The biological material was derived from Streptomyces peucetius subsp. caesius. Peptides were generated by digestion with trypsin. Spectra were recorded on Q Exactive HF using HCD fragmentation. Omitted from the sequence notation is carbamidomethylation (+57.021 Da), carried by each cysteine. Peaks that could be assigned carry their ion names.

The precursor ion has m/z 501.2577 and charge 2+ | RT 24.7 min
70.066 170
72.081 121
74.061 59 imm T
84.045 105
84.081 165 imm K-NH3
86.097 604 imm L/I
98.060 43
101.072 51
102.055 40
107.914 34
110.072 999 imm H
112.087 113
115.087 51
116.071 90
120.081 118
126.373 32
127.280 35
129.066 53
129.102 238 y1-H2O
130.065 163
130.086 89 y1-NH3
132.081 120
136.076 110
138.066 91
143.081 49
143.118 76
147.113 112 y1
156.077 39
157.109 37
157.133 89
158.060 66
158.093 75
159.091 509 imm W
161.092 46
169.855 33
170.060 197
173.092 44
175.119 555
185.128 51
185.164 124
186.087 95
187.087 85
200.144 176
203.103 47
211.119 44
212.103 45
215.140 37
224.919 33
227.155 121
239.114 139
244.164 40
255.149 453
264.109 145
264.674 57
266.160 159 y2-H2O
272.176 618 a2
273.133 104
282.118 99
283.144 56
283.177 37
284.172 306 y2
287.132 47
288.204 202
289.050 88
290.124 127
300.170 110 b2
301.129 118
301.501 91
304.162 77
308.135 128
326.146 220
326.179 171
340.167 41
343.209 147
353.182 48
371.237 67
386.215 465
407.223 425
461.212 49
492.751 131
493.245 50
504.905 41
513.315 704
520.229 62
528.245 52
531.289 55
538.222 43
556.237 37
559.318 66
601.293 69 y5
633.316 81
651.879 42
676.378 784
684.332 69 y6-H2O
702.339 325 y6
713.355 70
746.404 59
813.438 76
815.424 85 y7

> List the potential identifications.
WLTTTDHK [high]